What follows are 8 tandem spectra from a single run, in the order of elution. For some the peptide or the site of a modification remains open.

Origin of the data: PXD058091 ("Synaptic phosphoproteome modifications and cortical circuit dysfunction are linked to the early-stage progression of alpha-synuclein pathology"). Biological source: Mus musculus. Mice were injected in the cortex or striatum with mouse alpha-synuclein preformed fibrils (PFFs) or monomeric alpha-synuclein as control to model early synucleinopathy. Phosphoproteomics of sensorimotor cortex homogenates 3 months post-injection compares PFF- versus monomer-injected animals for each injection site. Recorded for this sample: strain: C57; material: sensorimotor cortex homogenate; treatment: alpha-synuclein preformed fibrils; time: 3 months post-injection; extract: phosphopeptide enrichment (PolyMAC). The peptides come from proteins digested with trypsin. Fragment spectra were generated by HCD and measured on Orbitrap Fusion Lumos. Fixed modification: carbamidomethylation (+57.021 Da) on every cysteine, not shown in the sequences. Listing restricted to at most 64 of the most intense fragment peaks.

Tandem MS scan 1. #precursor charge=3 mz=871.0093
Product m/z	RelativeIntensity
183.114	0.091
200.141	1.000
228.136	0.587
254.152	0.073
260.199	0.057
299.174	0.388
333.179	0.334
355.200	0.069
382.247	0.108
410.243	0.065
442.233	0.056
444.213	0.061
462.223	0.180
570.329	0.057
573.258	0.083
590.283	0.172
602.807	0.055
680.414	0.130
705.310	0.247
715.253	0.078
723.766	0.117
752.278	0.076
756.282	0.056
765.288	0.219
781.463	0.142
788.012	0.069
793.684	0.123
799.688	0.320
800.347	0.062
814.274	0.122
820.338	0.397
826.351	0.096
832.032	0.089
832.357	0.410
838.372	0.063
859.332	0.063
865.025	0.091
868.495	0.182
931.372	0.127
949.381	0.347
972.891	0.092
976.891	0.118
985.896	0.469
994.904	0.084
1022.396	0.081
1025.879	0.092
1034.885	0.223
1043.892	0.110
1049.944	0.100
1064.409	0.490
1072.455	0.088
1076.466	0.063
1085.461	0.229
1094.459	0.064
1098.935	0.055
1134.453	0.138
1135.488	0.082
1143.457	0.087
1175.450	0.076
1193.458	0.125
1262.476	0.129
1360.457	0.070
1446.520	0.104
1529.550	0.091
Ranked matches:
* NLAKPGVTSTS(ph)DS(ph)EDEDDQEGEK: 55%
* NLAKPGVTST(ph)SDS(ph)EDEDDQEGEK: 30%
* NLAKPGVTST(ph)S(ph)DSEDEDDQEGEK: 5%
Protein: PC4 and SFRS1-interacting protein (Psip1, Q99JF8); Neutral mass: 2610.006 Da
Labelled peaks for the first candidate:
200.14 a2
228.14 b2
254.15 b5-NH3^2
299.17 b3
333.18 y3
355.20 int. PGVT
382.25 int. KPGV
410.24 b4-NH3
442.23 int. PGVTS
444.21 y4-H2O
462.22 y4
573.26 y5-NH3
590.28 y5
680.41 b7
705.31 y6
781.46 b8
820.34 y7
868.50 b9
931.37 y8-H2O
949.38 y8
1043.89 y19-H3PO4^2
1064.41 y9
1143.46 y21-H3PO4^2
1175.45 y10-H2O
1193.46 y10
1262.48 y11-H3PO4
1360.46 y11

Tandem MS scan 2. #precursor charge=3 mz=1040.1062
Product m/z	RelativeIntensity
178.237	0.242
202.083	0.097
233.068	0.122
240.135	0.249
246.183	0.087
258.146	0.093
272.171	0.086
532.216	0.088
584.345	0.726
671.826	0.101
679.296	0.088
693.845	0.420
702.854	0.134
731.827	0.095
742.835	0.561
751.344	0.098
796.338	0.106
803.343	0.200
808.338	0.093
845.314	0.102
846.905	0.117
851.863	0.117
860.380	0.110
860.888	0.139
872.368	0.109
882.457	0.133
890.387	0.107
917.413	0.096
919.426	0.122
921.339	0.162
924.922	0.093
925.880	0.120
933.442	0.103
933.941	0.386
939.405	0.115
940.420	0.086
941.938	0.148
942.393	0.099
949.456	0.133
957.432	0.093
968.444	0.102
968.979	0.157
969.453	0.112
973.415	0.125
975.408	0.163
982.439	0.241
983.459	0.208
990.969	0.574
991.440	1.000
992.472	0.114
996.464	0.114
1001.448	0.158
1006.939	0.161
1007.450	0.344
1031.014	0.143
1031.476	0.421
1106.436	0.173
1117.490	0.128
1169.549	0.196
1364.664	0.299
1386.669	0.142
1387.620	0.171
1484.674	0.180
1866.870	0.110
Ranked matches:
* GGSLGCQTETDPDTQSPPYM(ox)GATS(ph)PPKDK: 90%
Calculated mass: 3117.2944 Da; Protein: Protein piccolo (Pclo, Q9QYX7); Neutral mass: 3117.297 Da; Stretches of unproven order: G1-S3, L4-C6, Q7-E9, P12-S16, P18-T23, P25-K29
Labelled peaks:
202.08 b3
240.14 int. GSL-H2O
258.15 int. GSL
532.22 b6
584.35 y5
693.85 y13-H3PO4^2
742.84 y13^2
751.34 y6
872.37 b9-H2O
882.46 y9-H3PO4
890.39 b9
973.42 b10-H2O
991.44 b10
1006.94 y18^2
1007.45 parent-H3PO4^3
1106.44 b11
1386.67 y13-H3PO4
1387.62 y12
1484.67 y13

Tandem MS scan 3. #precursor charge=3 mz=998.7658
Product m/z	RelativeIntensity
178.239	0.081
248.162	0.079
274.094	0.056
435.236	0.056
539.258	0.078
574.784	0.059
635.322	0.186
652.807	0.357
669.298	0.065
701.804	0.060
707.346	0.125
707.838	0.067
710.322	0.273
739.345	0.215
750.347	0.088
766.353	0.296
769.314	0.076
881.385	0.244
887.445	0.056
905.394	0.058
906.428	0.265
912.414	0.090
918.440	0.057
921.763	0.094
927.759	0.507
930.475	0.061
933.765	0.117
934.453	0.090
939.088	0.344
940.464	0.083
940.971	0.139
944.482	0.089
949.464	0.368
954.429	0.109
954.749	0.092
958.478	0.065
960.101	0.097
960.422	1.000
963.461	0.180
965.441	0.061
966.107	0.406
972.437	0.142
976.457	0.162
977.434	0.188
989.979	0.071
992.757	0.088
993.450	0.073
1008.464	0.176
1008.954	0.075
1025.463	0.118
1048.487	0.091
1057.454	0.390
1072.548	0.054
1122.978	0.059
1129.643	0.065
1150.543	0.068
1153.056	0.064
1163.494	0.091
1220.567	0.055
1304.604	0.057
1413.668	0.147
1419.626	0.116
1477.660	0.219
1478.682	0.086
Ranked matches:
* DPGGRGEPDPERSS(ph)PPM(ox)LSADDAEYPR: 80%
* DPGGRGEPDPERS(ph)SPPM(ox)LSADDAEYPR: 10%
Protein: SRC kinase signaling inhibitor 1 (Srcin1, Q9QWI6); Neutral mass: 2993.276 Da
Labelled peaks for the first candidate:
435.24 y3
635.32 y5
669.30 b7
710.32 b14-H3PO4^2
739.35 y13^2
750.35 y6
766.35 b8
881.39 b9
960.42 b10-H2O
966.11 parent-H3PO4^3
977.43 b18-H2O^2
992.76 parent-H2O^3
1008.46 y18-H3PO4^2
1057.45 y18^2
1122.98 b21^2
1163.49 y20^2
1413.67 y13-CH4SO
1419.63 b14-H3PO4
1477.66 y13

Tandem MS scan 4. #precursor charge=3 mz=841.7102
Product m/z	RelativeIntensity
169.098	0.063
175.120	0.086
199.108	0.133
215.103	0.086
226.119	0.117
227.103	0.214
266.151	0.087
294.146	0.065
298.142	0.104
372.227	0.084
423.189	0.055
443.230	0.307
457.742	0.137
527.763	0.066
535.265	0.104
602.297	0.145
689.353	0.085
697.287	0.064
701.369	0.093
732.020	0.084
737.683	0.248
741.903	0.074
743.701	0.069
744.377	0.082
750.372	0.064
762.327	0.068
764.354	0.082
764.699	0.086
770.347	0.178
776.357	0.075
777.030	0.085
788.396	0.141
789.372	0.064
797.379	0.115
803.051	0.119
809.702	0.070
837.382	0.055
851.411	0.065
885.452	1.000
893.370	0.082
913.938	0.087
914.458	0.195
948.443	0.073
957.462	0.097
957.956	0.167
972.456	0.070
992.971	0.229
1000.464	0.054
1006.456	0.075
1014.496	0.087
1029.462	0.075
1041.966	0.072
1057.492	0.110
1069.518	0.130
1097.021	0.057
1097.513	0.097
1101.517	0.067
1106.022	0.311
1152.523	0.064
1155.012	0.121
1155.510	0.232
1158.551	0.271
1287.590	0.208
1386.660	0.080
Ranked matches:
* (ac)-ATPEASGS(ph)GEKVEGSEPSVTYYR: 95%
* (ac)-ATPEAS(ph)GSGEKVEGSEPSVTYYR: 5%
Calculated mass: 2522.0850 Da; Protein: Cytochrome b5 type B (Cyb5b, Q9CQX2); Neutral mass: 2522.109 Da; Stretches of unproven order: A1-T2, P3-E4, A5-K11, T20-Y22
Labelled peaks for the first candidate:
175.12 y1
199.11 int. TP
215.10 b2
227.10 int. PE
294.15 b3-H2O
298.14 int. PEA
423.19 b4-H2O
443.23 y7^2
602.30 y4
701.37 y5
788.40 y6
885.45 y7
913.94 y17-H3PO4^2
957.46 y18-H3PO4^2
957.96 y18-H3PO4^2 iso1
992.97 y19-H3PO4^2
1014.50 y8
1041.97 y19^2
1057.49 y20-H3PO4^2
1101.52 y9
1106.02 y21-H3PO4^2
1155.01 y21^2
1155.51 y21^2 iso1
1158.55 y10
1287.59 y11
1386.66 y12

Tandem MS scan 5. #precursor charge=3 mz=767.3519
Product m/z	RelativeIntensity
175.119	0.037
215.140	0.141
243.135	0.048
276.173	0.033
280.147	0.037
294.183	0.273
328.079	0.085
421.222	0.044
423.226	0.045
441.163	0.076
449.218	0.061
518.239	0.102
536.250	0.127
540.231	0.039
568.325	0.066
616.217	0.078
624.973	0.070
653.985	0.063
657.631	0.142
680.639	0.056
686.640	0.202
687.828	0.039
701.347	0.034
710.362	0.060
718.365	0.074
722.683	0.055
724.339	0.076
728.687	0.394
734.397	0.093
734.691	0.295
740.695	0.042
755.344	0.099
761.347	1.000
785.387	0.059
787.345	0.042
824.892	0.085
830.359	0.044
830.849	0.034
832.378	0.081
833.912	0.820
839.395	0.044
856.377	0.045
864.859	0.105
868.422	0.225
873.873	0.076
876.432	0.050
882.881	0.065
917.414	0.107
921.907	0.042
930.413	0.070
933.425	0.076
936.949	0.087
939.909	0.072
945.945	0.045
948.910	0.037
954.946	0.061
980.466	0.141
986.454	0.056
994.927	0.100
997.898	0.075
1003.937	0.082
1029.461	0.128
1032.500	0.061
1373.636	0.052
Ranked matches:
* ELSHS(ph)PPRENSFESSLEFK: 99%
Calculated mass: 2299.0158 Da; Protein: Serine/arginine repetitive matrix protein 2 (Srrm2, Q8BTI8); Neutral mass: 2299.034 Da; Stretches of unproven order: P7-L16, F18-K19
Labelled peaks:
215.14 a2
243.14 b2
276.17 y2-H2O
294.18 y2
423.23 y3
449.22 b4-H2O
536.25 b5-H3PO4
616.22 b5-H2O
657.63 y16^3
686.64 y17^3
724.34 y18^3
734.69 parent-H3PO4^3
761.35 parent-H2O^3
785.39 y13^2
830.85 b14-NH3^2
833.91 y14^2
868.42 y15-H3PO4^2
873.87 b15-H2O^2
917.41 y15^2
930.41 b16-H2O^2
936.95 y16-H3PO4^2
954.95 b17-H3PO4^2
980.47 y17-H3PO4^2
994.93 b17-H2O^2
1003.94 b17^2
1029.46 y17^2

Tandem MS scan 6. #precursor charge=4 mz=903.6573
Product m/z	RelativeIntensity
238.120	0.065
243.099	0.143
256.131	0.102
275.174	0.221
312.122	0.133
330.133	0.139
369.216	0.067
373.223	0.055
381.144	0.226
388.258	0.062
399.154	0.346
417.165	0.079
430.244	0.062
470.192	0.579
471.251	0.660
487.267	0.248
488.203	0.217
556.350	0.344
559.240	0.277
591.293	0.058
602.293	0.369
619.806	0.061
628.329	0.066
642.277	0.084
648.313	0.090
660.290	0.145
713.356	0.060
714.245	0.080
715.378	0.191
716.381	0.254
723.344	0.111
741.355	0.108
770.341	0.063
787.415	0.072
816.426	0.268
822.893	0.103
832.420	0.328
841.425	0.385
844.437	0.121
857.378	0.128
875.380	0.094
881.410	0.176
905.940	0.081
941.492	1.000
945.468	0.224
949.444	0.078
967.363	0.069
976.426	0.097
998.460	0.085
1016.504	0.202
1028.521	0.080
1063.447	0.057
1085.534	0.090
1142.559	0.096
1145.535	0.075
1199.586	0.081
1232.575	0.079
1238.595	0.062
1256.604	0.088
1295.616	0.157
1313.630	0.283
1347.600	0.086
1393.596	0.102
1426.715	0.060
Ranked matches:
* (ac)-AESSAATQSPS(ph)VSSSSSGAEPSALGGGGGSPGACPALGAK: 15%
* (ac)-AESSAATQSPSVS(ph)SSSSGAEPSALGGGGGSPGACPALGAK: 15%
* (ac)-AESSAATQSPSVSS(ph)SSSGAEPSALGGGGGSPGACPALGAK: 15%
* (ac)-AESSAATQSPSVSSS(ph)SSGAEPSALGGGGGSPGACPALGAK: 10%
Neutral mass: 3610.600 Da
Labelled peaks for the first candidate:
238.12 int. PSA-H2O
243.10 b2
256.13 int. PSA
275.17 y3
312.12 b3-H2O
330.13 b3
369.22 int. PSAL
388.26 y4
399.15 b4-H2O
417.17 b4
470.19 b5-H2O
471.25 y10^2
488.20 b5
556.35 y6
559.24 b6
591.29 y14-H2O^2
619.81 y15-H2O^2
642.28 b7-H2O
648.31 y16-H2O^2
660.29 b7
716.38 y7
770.34 b8-H2O
787.42 y8
832.42 y20-H2O^2
841.43 y20^2
844.44 y9
857.38 b9-H2O
875.38 b9
905.94 y21^2
941.49 y10
1028.52 y11
1085.53 y12
1142.56 y13
1199.59 y14
1238.60 y15-H2O
1256.60 y15
1295.62 y16-H2O
1313.63 y16
1426.72 y17

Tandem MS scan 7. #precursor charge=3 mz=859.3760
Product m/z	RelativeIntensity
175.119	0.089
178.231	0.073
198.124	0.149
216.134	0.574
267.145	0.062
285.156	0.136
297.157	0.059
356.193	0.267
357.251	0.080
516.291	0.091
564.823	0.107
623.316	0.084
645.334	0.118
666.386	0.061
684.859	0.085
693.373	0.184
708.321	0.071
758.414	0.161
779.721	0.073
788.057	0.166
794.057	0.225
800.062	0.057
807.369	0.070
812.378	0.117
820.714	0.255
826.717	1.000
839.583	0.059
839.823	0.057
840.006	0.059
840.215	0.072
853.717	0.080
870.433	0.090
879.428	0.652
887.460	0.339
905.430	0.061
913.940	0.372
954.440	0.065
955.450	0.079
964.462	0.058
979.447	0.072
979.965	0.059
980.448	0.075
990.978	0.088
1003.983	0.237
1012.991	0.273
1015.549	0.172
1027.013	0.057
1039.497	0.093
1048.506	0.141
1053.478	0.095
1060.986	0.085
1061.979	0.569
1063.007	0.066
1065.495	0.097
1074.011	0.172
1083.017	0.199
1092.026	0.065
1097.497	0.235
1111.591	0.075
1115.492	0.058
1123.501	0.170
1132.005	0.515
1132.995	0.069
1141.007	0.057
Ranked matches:
* SKS(ph)APTS(ph)PCDQELKELENNIR: 70%
* S(ph)KSAPTS(ph)PCDQELKELENNIR: 20%
Protein: Protein kinase C epsilon type (Prkce, P16054); Neutral mass: 2575.106 Da
Labelled peaks for the first candidate:
175.12 y1
198.12 b2-H2O
216.13 b2
285.16 b3-H3PO4
356.19 b4-H3PO4
516.29 y4
564.82 y9^2
645.33 y5
684.86 y11-NH3^2
693.37 y11^2
758.41 y6
826.72 parent-H3PO4^3
870.43 y7-NH3
879.43 y14^2
887.46 y7
913.94 y15-H3PO4^2
964.46 y16-H3PO4^2
1012.99 y17-H3PO4^2
1015.55 y8
1048.51 y18-H3PO4^2
1061.98 y17^2
1097.50 y18^2
1132.01 y19-H3PO4^2

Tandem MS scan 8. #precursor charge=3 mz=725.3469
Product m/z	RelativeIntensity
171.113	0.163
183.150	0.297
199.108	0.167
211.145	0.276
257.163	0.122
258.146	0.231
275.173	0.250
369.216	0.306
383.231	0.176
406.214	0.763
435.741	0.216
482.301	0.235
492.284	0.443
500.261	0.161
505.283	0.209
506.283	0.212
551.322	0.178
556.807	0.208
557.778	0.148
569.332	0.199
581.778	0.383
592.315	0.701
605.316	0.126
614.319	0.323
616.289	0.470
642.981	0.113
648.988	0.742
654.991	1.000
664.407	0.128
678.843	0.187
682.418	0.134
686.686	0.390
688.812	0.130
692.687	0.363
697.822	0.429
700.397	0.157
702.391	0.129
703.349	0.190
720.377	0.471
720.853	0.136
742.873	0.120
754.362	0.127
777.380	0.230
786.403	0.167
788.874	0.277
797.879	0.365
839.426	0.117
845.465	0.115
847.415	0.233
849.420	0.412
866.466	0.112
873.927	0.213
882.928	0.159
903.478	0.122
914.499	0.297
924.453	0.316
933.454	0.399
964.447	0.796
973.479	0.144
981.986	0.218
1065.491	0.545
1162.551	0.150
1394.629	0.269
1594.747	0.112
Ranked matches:
* LPTAVSLYS(ph)PTDEQSVMQK: 99%
Calculated mass: 2173.0014 Da; Protein: Protein piccolo (Pclo, Q9QYX7); Neutral mass: 2173.019 Da; Stretches of unproven order: L1-P2, T3-A4, Y8-S9, Q18-K19
Labelled peaks:
171.11 int. AV
183.15 a2
199.11 int. PT
211.15 b2
257.16 y2-H2O
258.15 y2-NH3
275.17 y2
369.22 int. PTAV
383.23 b4
406.21 y3
482.30 b5
505.28 y4
551.32 b6-H2O
569.33 b6
581.78 y10^2
592.32 y5
616.29 y11-H3PO4^2
664.41 b7-H2O
682.42 b7
692.69 parent-H3PO4^3
697.82 y12-H3PO4^2
703.35 y6-NH3
720.38 y6
754.36 y13-H3PO4^2
797.88 y14-H3PO4^2
847.42 y15-H3PO4^2
849.42 y7
882.93 y16-H3PO4^2
914.50 b9-H3PO4
933.45 y17-H3PO4^2
964.45 y8
981.99 y18-H3PO4^2
1065.49 y9
1162.55 y10
1394.63 y12-H3PO4
1594.75 y14-H3PO4